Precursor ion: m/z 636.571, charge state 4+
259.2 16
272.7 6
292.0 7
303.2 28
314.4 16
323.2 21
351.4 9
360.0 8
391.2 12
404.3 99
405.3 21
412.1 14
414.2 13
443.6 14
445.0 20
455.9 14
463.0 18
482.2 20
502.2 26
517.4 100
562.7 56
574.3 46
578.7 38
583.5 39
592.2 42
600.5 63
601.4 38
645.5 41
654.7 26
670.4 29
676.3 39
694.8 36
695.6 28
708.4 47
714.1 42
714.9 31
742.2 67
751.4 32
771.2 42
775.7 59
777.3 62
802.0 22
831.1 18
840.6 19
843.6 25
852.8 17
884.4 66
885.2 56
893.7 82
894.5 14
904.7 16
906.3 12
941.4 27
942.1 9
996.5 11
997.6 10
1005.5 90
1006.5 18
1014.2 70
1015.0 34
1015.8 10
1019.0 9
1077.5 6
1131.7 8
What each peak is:
303.2	y3
404.3	y4
517.4	y5
259.2	y5++
645.5	y6
323.2	y6++
654.7	y11++
455.9	b12+++
893.7	b15++
1014.2	b17++
405.3	y4 iso1
Best hit: SKDEAEALYQTKYQ[Deamidated]ELQITAGR [0.25]; SKDEAEALYQ[Deamidated]TKYQELQITAGR [0.20]
Positional isomers that this scan does not fully resolve.
Precursor neutral mass: 2542.255 Da

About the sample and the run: The protease here was trypsin. The experiment used LTQ Orbitrap Velos as its mass spectrometer. Fragment m/z values are accurate only to about 0.5.